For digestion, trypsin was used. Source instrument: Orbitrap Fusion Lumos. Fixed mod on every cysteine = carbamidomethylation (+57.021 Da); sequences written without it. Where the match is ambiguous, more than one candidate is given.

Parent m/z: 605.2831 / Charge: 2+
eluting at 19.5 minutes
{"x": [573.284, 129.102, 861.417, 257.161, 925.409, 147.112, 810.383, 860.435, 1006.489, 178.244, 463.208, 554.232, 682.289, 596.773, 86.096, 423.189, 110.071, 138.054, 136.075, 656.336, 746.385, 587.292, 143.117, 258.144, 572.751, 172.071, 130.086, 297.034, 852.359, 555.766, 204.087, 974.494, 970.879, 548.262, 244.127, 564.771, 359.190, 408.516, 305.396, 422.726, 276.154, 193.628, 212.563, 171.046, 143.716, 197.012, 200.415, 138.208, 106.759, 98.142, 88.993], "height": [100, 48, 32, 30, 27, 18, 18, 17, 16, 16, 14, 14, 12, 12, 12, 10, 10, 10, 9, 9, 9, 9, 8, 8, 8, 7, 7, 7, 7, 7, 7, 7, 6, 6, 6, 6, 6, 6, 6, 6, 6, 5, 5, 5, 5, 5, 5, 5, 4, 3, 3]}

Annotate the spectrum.
  86.096 imm(L/I)
  129.102 y1-H2O
  130.086 y1-NH3
  147.112 y1
  172.071 b3
  258.144 y2-H2O
  276.154 y2
  359.190 y3-CH4SO
  423.189 y3
  463.208 y7 2+
  548.262 y9 2+
  554.232 y4
  573.284 parent-CH4SO 2+
  596.773 parent-NH3 2+
  656.336 b7
  682.289 y5
  746.385 y6-CH4SO
  810.383 y6
  861.417 y7-CH4SO
  925.409 y7
  974.494 y8-CH4SO

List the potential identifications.
GGGIDKQMM[Oxidation]EK
Confidence in the match: very likely, 95%
Other possibilities: GGGIDKQM[Oxidation]MEK (long shot, 5%)
The fragments leave the site open.

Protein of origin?
Aminopeptidase (CTM59_12260, A0A0H5B800), residues 24 to 34; number of other genes with the same peptide: 6.

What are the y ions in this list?
y1, y2, y3, y4, y5, y6, y7 and y9.